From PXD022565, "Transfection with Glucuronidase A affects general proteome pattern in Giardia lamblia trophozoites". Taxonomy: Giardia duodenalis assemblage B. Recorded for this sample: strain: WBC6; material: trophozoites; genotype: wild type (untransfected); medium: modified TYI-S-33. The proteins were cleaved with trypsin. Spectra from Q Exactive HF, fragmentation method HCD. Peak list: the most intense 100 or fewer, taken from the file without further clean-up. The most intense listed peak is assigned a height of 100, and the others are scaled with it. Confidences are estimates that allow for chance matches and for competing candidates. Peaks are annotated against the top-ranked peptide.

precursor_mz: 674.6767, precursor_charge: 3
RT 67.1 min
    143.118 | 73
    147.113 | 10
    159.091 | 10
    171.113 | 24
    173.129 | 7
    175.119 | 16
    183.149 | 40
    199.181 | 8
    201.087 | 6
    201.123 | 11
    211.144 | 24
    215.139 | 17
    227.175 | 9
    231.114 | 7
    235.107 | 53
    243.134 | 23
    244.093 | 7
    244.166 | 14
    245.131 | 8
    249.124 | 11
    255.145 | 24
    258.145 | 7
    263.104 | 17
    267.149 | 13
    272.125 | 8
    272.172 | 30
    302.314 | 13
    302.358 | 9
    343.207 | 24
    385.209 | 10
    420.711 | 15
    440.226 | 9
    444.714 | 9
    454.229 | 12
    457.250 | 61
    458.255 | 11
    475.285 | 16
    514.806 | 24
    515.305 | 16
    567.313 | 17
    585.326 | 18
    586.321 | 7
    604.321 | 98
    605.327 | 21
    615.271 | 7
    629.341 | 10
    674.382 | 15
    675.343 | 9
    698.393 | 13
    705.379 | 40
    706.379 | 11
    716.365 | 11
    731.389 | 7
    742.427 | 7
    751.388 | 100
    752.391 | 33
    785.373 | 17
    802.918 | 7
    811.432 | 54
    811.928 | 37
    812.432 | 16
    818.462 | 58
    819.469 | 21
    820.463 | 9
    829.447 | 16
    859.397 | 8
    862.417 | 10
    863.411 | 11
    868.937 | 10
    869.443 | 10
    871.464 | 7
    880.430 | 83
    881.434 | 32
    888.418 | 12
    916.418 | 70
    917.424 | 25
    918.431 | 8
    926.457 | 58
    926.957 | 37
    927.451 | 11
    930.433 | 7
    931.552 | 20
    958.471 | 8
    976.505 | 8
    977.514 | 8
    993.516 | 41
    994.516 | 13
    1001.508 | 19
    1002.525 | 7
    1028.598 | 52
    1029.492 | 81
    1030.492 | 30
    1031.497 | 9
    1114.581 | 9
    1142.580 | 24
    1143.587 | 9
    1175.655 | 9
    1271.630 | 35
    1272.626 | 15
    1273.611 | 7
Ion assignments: 175.119 y1+ +R, 272.172 y2+ +P, 343.207 y3+ +A, 457.250 y4+ +N, 604.321 y5+ +F, 751.388 y6+ +F, 880.430 y7+ +E, 993.516 y8+ +L, 811.432 y13++, 868.937 y14++ +D, 926.457 y15++ +D, 171.113 b2+ +AV, 785.373 b7+, 916.418 b8+ +M, 1029.492 b9+ +I, 1142.580 b10+ +L, 1271.630 b11+ +E, 255.145 y2-NH3+, 440.226 y4-NH3+, 862.417 y7-H2O+, 863.411 y7-NH3+, 802.918 y13-NH3++, 143.118 a2+, 258.145 a3+, 888.418 a8+, 1001.508 a9+, 199.181 internal IL-CO, 215.139 internal LE-CO, 227.175 internal IL, 243.134 internal LE, 245.131 internal MI, 458.255 y4+ isotope, 605.327 y5+ isotope, 752.391 y6+ isotope, 811.928 y13++ isotope, 812.432 y13++ 2nd isotope, 869.443 y14++ isotope, 881.434 y7+ isotope, 917.424 b8+ isotope, 918.431 b8+ 2nd isotope, 926.957 y15++ isotope, 927.451 y15++ 2nd isotope, 994.516 y8+ isotope, 1030.492 b9+ isotope, 1031.497 b9+ 2nd isotope, 1143.587 b10+ isotope, 1272.626 b11+ isotope
Top candidate: AVDDIRDMILEFFNAPR, probability 0.99
PTMs: none
Elemental formula: C90H140N24O27S
Calculated monoisotopic mass: 2021.0040 Da
Share of listed intensity explained: 64%
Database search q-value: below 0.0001